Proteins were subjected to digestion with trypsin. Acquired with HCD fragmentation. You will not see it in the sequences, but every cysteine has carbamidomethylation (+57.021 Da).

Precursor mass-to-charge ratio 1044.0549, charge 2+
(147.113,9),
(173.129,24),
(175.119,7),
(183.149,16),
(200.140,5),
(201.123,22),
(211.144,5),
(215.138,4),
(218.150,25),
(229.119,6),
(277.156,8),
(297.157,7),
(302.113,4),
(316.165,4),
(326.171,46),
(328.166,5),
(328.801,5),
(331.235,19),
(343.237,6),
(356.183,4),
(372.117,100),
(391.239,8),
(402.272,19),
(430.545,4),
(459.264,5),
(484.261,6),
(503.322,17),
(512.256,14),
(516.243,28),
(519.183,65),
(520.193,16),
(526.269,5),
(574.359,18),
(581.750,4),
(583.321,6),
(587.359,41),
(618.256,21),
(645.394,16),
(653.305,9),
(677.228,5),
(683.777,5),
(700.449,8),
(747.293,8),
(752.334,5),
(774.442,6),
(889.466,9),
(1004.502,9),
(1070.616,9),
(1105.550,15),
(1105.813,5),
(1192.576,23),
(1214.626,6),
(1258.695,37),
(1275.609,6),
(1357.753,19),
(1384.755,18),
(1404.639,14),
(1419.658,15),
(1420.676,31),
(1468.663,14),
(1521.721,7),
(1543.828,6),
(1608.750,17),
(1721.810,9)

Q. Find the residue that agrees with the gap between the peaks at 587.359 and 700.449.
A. Gap: 113.090 | Match: leucine or isoleucine (L/I) | Residue mass: 113.084

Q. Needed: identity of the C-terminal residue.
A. It is lysine (K).

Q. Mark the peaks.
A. 147.113 = y1 +K; 391.239 = y3 +ML; 587.359 = y5 +PV; 700.449 = y6 +L; 1070.616 = y10; 1258.695 = y12 +GM; 1357.753 = y13 +V; 1543.828 = y14 +W; 316.165 = b3 +FAP; 526.269 = b5-H2O

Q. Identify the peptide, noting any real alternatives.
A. FAPIDWVGMGAIELPVMLK
Conf.: 99%
Close rivals: none close

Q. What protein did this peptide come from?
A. GTP cyclohydrolase FolE2 (folE2, Q6MKE9, Bdellovibrio bacteriovorus), residues 18 to 36.